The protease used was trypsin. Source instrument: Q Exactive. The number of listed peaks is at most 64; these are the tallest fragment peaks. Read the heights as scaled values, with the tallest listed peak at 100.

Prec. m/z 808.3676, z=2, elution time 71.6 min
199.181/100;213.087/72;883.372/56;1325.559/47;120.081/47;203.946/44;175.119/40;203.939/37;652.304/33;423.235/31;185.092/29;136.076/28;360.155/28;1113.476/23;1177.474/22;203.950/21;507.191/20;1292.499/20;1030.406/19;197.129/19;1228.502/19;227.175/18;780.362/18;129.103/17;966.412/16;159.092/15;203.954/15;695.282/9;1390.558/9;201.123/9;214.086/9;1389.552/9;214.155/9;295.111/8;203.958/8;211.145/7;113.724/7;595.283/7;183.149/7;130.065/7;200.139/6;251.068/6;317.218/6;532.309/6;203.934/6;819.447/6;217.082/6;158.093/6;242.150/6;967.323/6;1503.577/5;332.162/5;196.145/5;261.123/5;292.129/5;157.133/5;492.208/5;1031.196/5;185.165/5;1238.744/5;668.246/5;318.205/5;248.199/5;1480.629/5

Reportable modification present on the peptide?
Yes. Present: oxidation on M6.

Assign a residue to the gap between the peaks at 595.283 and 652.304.
Observed difference: 57.021. Matching residue: glycine (G). Residue mass: 57.021.

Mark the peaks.
y(1)+ = 175.119 | y(3)+ = 423.235 | y(5)+ = 595.283 | y(6)+ = 652.304 | y(7)+ = 780.362 | y(8)+ = 883.372 | y(9)+ = 1030.406 | y(10)+ = 1177.474 | y(11)+ = 1292.499 | y(12)+ = 1389.552 | y(12)++ = 695.282 | b(2)+ = 227.175 | y(1)-NH3+ = 158.093 | y(9)-CH4SO+ = 966.412 | y(9)-NH3++ = 507.191 | y(10)-CH4SO+ = 1113.476 | y(11)-CH4SO+ = 1228.502 | y(12)-CH4SO+ = 1325.559 | a(2)+ = 199.181 | IP-CO internal = 183.149 | PD-CO internal = 185.092 | IP internal = 211.145 | PD internal = 213.087 | FM[+15.9949] internal = 295.111 | PDF internal = 360.155 | immonium F = 120.081 | y(12)+ isotope = 1390.558

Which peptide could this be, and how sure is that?
IIPDFM[+15.9949]CQGGDFTR - 99%

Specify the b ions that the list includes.
b2.

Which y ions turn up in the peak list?
y1, y3, y5, y6, y7, y8, y9, y10, y11 and y12.

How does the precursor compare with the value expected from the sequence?
Theory gives m/z 808.3658; the error is then +2.2 ppm.

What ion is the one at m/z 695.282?
The ion y(12)++ accounts for m/z 695.282: the last 12 residues (PDFMCQGGDFTR), charge 2+.